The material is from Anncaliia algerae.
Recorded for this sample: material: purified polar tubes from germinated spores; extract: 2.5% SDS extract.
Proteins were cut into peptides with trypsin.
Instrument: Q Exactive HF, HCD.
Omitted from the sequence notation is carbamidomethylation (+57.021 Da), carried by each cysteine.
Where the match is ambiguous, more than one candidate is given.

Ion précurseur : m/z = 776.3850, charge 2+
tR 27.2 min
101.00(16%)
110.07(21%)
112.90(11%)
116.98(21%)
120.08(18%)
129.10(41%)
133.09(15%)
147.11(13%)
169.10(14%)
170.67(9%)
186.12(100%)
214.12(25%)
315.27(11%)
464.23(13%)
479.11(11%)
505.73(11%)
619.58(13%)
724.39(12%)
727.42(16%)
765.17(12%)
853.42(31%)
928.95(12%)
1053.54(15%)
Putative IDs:
- NVNGNSIEFLSTEK: 90%
Theoretical neutral mass: 1550.7577 Da
Precursor error: -1.4 ppm
Matched intensity: 58%
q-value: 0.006
Species: Anncaliia algerae
Measured neutral mass: 1550.755 Da
Residues the ladder does not order: N1-V2, N3-N5, S6-I7, F9-L10, S11-E13
Peak identities: 147.11: y(1); 464.23: y(4); 724.39: y(6); 853.42: y(7); 1053.54: y(9); 214.12: b(2); 129.10: y(1)-H2O; 186.12: a(2); 120.08: F immonium